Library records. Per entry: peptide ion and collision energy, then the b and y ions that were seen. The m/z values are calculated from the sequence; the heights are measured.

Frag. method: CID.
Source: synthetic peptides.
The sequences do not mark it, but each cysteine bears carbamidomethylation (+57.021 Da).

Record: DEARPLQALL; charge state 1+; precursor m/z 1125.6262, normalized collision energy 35
316.114; 0.1 (b3+)
316.223; 0.1 (y3+)
444.282; 0.7 (y4+)
472.215; 4.2 (b4+)
557.366; 0.1 (y5+)
569.268; 0.2 (b5+)
654.419; 4.5 (y6+)
682.352; 0.8 (b6+)
810.410; 3.6 (b7+)
810.520; 3.6 (y7+)
881.448; 100.0 (b8+)
881.557; 100.0 (y8+)
994.532; 7.9 (b9+)
1010.599; 64.8 (y9+)

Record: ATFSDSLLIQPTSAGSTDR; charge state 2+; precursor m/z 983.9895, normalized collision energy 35
290.146; 0.2 (y2+)
320.160; 0.3 (b3+)
391.194; 0.7 (y3+)
407.193; 0.3 (b4+)
446.212; 0.1 (y9++)
478.226; 1.4 (y4+)
510.241; 0.1 (y10++)
522.219; 1.5 (b5+)
535.247; 6.3 (y5+)
606.284; 3.3 (y6+)
609.251; 1.0 (b6+)
679.867; 0.1 (y13++)
693.316; 6.5 (y7+)
722.336; 5.6 (b7+)
723.383; 1.8 (y14++)
780.897; 0.2 (y15++)
794.364; 1.7 (y8+)
824.413; 1.0 (y16++)
835.420; 17.6 (b8+)
891.417; 100.0 (y9+)
897.947; 0.7 (y17++)
948.471; 36.2 (y18++)
948.504; 36.2 (b9+)
1019.475; 84.6 (y10+)
1076.562; 26.0 (b10+)
1132.559; 35.4 (y11+)
1173.615; 0.7 (b11+)
1245.643; 21.1 (y12+)
1274.663; 2.4 (b12+)
1358.727; 2.9 (y13+)
1361.695; 1.5 (b13+)
1432.732; 3.2 (b14+)
1445.759; 2.9 (y14+)
1489.753; 0.9 (b15+)
1560.786; 0.7 (y15+)
1576.785; 0.8 (b16+)
1647.818; 0.3 (y16+)
1677.833; 0.3 (b17+)
1792.860; 0.5 (b18+)
1794.887; 0.1 (y17+)

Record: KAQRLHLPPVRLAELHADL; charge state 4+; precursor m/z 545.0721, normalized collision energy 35
162.105; 0.1 (b4+++)
200.139; 0.3 (b2+)
228.116; 0.2 (y4++)
242.653; 0.5 (b4++)
247.129; 7.5 (y2+)
283.180; 0.3 (b7+++)
299.195; 0.4 (b5++)
315.531; 0.6 (b8+++)
318.166; 3.8 (y3+)
328.198; 0.6 (b3+)
346.529; 0.8 (y9+++)
347.882; 0.6 (b9+++)
349.179; 0.2 (y6++)
367.725; 12.5 (b6++)
384.698; 0.1 (y7++)
411.903; 0.5 (y11+++)
424.267; 58.6 (b7++)
432.939; 3.2 (b11+++)
441.240; 0.8 (y8++)
444.254; 27.3 (y12+++)
455.225; 5.2 (y4+)
470.633; 2.4 (b12+++)
472.793; 3.7 (b8++)
481.949; 2.3 (y13+++)
494.312; 4.7 (b13+++)
519.291; 1.1 (y9++)
521.319; 1.2 (b9++)
537.326; 19.9 (b14+++)
565.330; 1.8 (y15+++)
568.309; 9.3 (y5+)
570.854; 1.8 (b10++)
575.021; 34.4 (b15+++)
597.383; 2.2 (b5+)
617.351; 15.4 (y11++)
617.363; 15.4 (y16+++)
620.707; 66.2 (b16+++)
665.878; 100.0 (y12++)
682.729; 32.5 (b18+++)
683.729; 33.4 (y18+++)
697.352; 1.9 (y6+)
705.446; 0.6 (b12++)
722.420; 11.9 (y13++)
734.442; 3.6 (b6+)
740.965; 0.6 (b13++)
768.389; 2.1 (y7+)
790.949; 0.8 (y14++)
805.486; 6.0 (b14++)
847.491; 12.6 (y15++)
847.526; 12.6 (b7+)
862.028; 37.0 (b15++)
881.473; 1.1 (y8+)
930.558; 0.7 (b16++)
989.571; 0.5 (y17++)
1037.574; 0.1 (y9+)
1136.642; 0.1 (y10+)
1233.695; 0.4 (y11+)
1330.748; 0.3 (y12+)
1443.832; 0.1 (y13+)

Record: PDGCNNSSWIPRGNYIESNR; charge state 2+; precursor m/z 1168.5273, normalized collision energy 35
376.194; 72.9 (y3+)
430.139; 6.6 (b4+)
505.237; 13.2 (y4+)
544.182; 10.3 (b5+)
603.305; 5.0 (y10++)
618.321; 14.8 (y5+)
658.225; 12.7 (b6+)
659.847; 2.8 (y11++)
721.318; 1.1 (b13++)
745.257; 8.8 (b7+)
778.339; 0.9 (b14++)
781.384; 32.3 (y6+)
796.402; 42.1 (y13++)
832.289; 3.0 (b8+)
839.918; 15.0 (y14++)
859.871; 6.3 (b15++)
895.427; 18.6 (y7+)
896.940; 23.6 (y15++)
916.413; 4.6 (b16++)
952.448; 100.0 (y8+)
980.934; 15.9 (b17++)
1018.368; 28.4 (b9+)
1024.450; 8.4 (b18++)
1033.977; 22.0 (y17++)
1081.471; 8.5 (b19++)
1108.549; 4.1 (y9+)
1120.001; 20.4 (y19++)
1131.452; 31.5 (b10+)
1205.602; 43.7 (y10+)
1228.505; 3.6 (b11+)
1318.686; 17.7 (y11+)
1384.606; 23.9 (b12+)
1441.628; 3.9 (b13+)
1504.766; 9.6 (y12+)
1555.671; 11.1 (b14+)
1591.798; 11.6 (y13+)
1678.830; 4.6 (y14+)
1718.734; 3.8 (b15+)
1831.818; 6.0 (b16+)
1960.861; 49.9 (b17+)

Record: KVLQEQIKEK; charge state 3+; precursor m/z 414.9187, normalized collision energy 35
147.113; 10.1 (y1+)
171.131; 3.8 (b3++)
202.629; 0.2 (y3++)
228.171; 4.0 (b2+)
235.160; 3.0 (b4++)
259.171; 2.1 (y4++)
276.155; 4.5 (y2+)
323.200; 7.0 (y5++)
341.255; 5.4 (b3+)
363.711; 4.4 (b6++)
404.250; 20.6 (y3+)
420.253; 0.6 (b7++)
451.751; 9.3 (y7++)
469.313; 4.2 (b4+)
484.300; 8.1 (b8++)
508.293; 47.9 (y8++)
517.334; 21.3 (y4+)
548.822; 42.9 (b9++)
557.827; 100.0 (y9++)
598.356; 7.6 (b5+)
645.393; 4.5 (y5+)
726.414; 5.2 (b6+)
774.436; 3.8 (y6+)
839.499; 2.2 (b7+)
902.494; 2.1 (y7+)
967.594; 0.3 (b8+)
1015.578; 0.1 (y8+)

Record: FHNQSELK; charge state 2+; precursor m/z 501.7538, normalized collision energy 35
147.113; 2.0 (y1+)
238.639; 0.1 (y4++)
260.197; 28.7 (y2+)
285.135; 63.3 (b2+)
307.638; 0.3 (b5++)
372.159; 0.9 (b6++)
389.239; 2.2 (y3+)
399.178; 8.1 (b3+)
428.220; 65.0 (y7++)
428.701; 65.0 (b7++)
476.271; 7.0 (y4+)
527.236; 2.9 (b4+)
604.330; 9.9 (y5+)
614.268; 1.3 (b5+)
718.373; 100.0 (y6+)
743.311; 40.8 (b6+)
855.432; 3.1 (y7+)
856.395; 14.2 (b7+)

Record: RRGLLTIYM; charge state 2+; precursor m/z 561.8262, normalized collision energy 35
242.161; 1.2 (b4++)
313.122; 34.1 (y2+)
313.210; 34.1 (b2+)
349.227; 16.1 (b6++)
370.231; 3.8 (b3+)
405.769; 34.4 (b7++)
426.206; 3.8 (y3+)
483.315; 6.8 (b4+)
487.301; 100.0 (b8++)
527.253; 3.0 (y4+)
596.399; 2.6 (b5+)
640.337; 1.2 (y5+)
697.447; 1.0 (b6+)
810.443; 11.9 (y7+)
810.531; 11.9 (b7+)
966.544; 2.0 (y8+)
973.594; 13.8 (b8+)

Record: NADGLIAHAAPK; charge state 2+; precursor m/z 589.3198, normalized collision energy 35
186.087; 8.9 (b2+)
244.166; 34.4 (y2+)
301.114; 7.2 (b3+)
315.203; 19.9 (y3+)
354.214; 4.2 (y7++)
358.136; 6.5 (b4+)
386.240; 19.6 (y4+)
410.756; 1.2 (y8++)
432.222; 1.2 (b9++)
439.266; 26.6 (y9++)
471.220; 31.8 (b5+)
496.780; 44.4 (y10++)
516.267; 1.1 (b11++)
523.299; 38.5 (y5+)
532.298; 19.8 (y11++)
584.304; 1.8 (b6+)
594.336; 15.9 (y6+)
655.341; 5.4 (b7+)
707.420; 100.0 (y7+)
792.400; 17.0 (b8+)
820.504; 13.8 (y8+)
863.437; 24.2 (b9+)
877.525; 56.0 (y9+)
934.474; 77.1 (b10+)
992.552; 46.1 (y10+)
1031.527; 2.1 (b11+)
1063.589; 0.9 (y11+)

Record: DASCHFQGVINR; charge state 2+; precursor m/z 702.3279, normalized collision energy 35
274.103; 1.1 (b3+)
289.162; 12.8 (y2+)
343.701; 0.8 (y6++)
402.246; 33.2 (y3+)
417.235; 12.6 (y7++)
434.134; 3.1 (b4+)
452.174; 3.0 (b8++)
485.764; 25.0 (y8++)
501.314; 7.9 (y4+)
558.251; 54.8 (b10++)
558.336; 54.8 (y5+)
571.193; 12.4 (b5+)
609.296; 100.0 (y10++)
615.272; 27.7 (b11++)
644.814; 35.6 (y11++)
686.394; 86.1 (y6+)
718.261; 12.2 (b6+)
833.463; 55.3 (y7+)
846.320; 13.3 (b7+)
903.341; 4.1 (b8+)
970.522; 44.9 (y8+)
1002.410; 15.8 (b9+)
1115.494; 11.8 (b10+)
1130.552; 17.0 (y9+)
1217.584; 7.6 (y10+)
1229.537; 10.5 (b11+)

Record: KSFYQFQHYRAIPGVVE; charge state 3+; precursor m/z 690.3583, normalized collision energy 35
216.134; 0.1 (b2+)
247.129; 4.2 (y2+)
346.197; 0.1 (y3+)
363.203; 0.1 (b3+)
401.200; 0.1 (b6++)
403.219; 0.1 (y4+)
465.229; 0.1 (b7++)
500.271; 9.0 (y5+)
502.282; 0.4 (y9++)
526.266; 0.4 (b4+)
533.759; 0.2 (b8++)
613.356; 0.3 (y6+)
615.291; 0.2 (b9++)
654.325; 0.3 (b5+)
693.341; 0.1 (b10++)
708.375; 0.2 (y12++)
728.860; 1.1 (b11++)
772.404; 0.8 (y13++)
785.402; 32.2 (b12++)
801.393; 0.3 (b6+)
833.928; 1.5 (b13++)
840.494; 0.3 (y8+)
853.936; 0.6 (y14++)
862.439; 8.4 (b14++)
911.973; 100.0 (b15++)
927.470; 0.7 (y15++)
929.452; 0.2 (b7+)
961.507; 59.0 (b16++)
970.986; 7.8 (y16++)
1003.557; 0.4 (y9+)
1066.510; 0.1 (b8+)
1140.616; 0.1 (y10+)
1229.574; 0.1 (b9+)
1268.675; 0.1 (y11+)
1385.675; 0.1 (b10+)
1415.743; 0.1 (y12+)
1456.712; 0.1 (b11+)
1569.796; 0.1 (b12+)

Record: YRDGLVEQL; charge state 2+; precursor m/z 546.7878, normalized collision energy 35
260.160; 16.1 (y2+)
303.156; 4.6 (b5++)
320.172; 9.6 (b2+)
389.203; 17.7 (y3+)
417.211; 11.4 (b7++)
435.199; 2.0 (b3+)
465.256; 0.2 (y8++)
481.241; 100.0 (b8++)
488.271; 12.3 (y4+)
492.220; 1.3 (b4+)
601.356; 0.8 (y5+)
605.304; 23.1 (b5+)
658.377; 1.2 (y6+)
704.373; 79.1 (b6+)
773.404; 6.8 (y7+)
833.415; 47.8 (b7+)
929.505; 0.3 (y8+)
961.474; 13.3 (b8+)

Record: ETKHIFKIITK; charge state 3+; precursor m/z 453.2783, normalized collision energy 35
147.113; 12.5 (y1+)
181.126; 0.1 (y3++)
231.098; 4.6 (b2+)
237.668; 1.7 (y4++)
248.160; 8.7 (y2+)
301.715; 7.1 (y5++)
305.171; 0.9 (b5++)
359.193; 0.6 (b3+)
361.245; 12.1 (y3+)
375.250; 30.5 (y6++)
378.706; 1.7 (b6++)
431.792; 62.2 (y7++)
474.329; 35.7 (y4+)
496.251; 2.9 (b4+)
500.321; 100.0 (y8++)
555.837; 6.9 (b9++)
564.369; 13.7 (y9++)
602.424; 32.4 (y5+)
606.361; 57.4 (b10++)
609.336; 1.2 (b5+)
749.492; 22.2 (y6+)
756.404; 0.7 (b6+)
862.576; 1.5 (y7+)
884.499; 0.1 (b7+)
997.583; 0.1 (b8+)
999.635; 0.1 (y8+)
1110.667; 0.1 (b9+)

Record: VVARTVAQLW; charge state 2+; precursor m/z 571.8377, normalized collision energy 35
199.144; 3.2 (b2+)
205.097; 47.3 (y1+)
264.169; 0.6 (b5++)
270.181; 5.3 (b3+)
318.181; 43.6 (y2+)
349.221; 1.6 (b7++)
413.251; 19.0 (b8++)
426.282; 5.3 (b4+)
437.251; 2.8 (y7++)
446.240; 10.9 (y3+)
469.793; 71.1 (b9++)
472.769; 3.4 (y8++)
517.277; 32.4 (y4+)
522.303; 3.8 (y9++)
527.330; 6.1 (b5+)
616.345; 1.8 (y5+)
626.398; 24.1 (b6+)
697.436; 20.4 (b7+)
717.393; 2.8 (y6+)
825.494; 60.0 (b8+)
873.494; 2.6 (y7+)
938.578; 100.0 (b9+)
944.531; 11.8 (y8+)
1043.600; 0.4 (y9+)